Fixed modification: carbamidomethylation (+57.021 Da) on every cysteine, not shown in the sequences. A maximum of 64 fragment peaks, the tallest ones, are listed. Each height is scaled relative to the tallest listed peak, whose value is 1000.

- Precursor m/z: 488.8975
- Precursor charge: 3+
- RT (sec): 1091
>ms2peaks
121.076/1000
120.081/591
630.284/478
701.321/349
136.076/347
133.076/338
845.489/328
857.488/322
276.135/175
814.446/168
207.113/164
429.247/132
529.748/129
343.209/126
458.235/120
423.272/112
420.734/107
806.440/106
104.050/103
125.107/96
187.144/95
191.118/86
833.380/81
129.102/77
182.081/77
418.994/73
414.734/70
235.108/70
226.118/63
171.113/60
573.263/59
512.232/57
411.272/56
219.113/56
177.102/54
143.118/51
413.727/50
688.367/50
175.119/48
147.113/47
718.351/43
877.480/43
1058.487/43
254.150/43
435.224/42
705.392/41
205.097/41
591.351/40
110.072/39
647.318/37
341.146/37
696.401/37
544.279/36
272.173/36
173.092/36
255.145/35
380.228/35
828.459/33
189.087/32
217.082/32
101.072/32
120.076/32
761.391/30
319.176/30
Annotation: 147.11 (y1 +K), 647.32 (y5), 718.35 (y6 +A), 833.38 (y7 +D), 1058.49 (y9 +PQ), 529.75 (y9^2), 235.11 (b2 +YA), 129.10 (y1-H2O), 630.28 (y5-NH3), 701.32 (y6-NH3), 207.11 (a2), 341.15 (int. PQD), 101.07 (immonium Q), 110.07 (immonium H), 136.08 (immonium Y)
Candidate sequences:
  YAATPQDAYEHAK (99%)
Molecular formula: C65H93N17O22 | Taxon: Mycobacterium tuberculosis

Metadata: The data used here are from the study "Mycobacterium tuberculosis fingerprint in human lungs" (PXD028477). The study's record names Homo sapiens and Mycobacterium tuberculosis H37Rv. Experimental condition: material: exhaled breath condensate; extract: total protein, trypsin digest. Protease: trypsin. The experiment used Q Exactive HF-X as its mass spectrometer.